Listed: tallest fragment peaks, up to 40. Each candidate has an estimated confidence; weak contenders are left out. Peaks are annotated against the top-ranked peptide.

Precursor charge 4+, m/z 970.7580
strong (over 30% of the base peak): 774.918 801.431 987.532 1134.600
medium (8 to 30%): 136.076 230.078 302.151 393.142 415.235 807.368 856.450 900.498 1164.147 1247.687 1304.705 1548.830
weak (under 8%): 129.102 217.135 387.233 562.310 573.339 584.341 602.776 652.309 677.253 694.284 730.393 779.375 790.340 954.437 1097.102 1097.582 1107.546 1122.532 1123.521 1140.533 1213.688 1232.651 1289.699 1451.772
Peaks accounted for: 573.339 -> y7; 1107.546 -> y12; 1097.102 -> y22++; 1232.651 -> y25++ +GTL; 1548.830 -> y30++; 602.776 -> b11++; 652.309 -> b12++ +V; 730.393 -> y15-H2O++; 779.375 -> b15-NH3++; 129.102 -> a2; 136.076 -> imm Y
Candidates, best first: {"VGHM(+15.99)GSAKEYQVLGTLAAIELAFKELGYNAEGGVAAAK": "weak, 60%", "anything else": "weak, 40%"}
Precursor neutral mass: 3879.003 Da
Probable second peptide in the scan: DNYPFGIFSVPMGEIVR, charge 2, m/z 970.98; its peaks: 230.078 -> b2; 393.142 -> b3; 694.284 -> b6; 801.431 -> y7; 807.368 -> b7; 900.498 -> y8; 954.437 -> b8; 987.532 -> y9; 1134.600 -> y10; 1140.533 -> b10; 1247.687 -> y11; 1304.705 -> y12; 1451.772 -> y13

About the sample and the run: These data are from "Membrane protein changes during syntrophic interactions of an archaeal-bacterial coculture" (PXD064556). Species listed for the study: Nitratidesulfovibrio vulgaris str. Hildenborough and Methanococcus maripaludis S2. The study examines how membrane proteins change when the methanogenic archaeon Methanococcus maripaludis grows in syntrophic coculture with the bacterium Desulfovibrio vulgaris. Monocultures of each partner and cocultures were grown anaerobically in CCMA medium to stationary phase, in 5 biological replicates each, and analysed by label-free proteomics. Conditions of this sample: treatment: monoculture; material: whole cells; medium: CCMA medium, anaerobic, 37 °C; time: stationary phase. The peptides result from digestion with trypsin. The peptide ions were fragmented by HCD; the mass spectrometer was Orbitrap Exploris 480.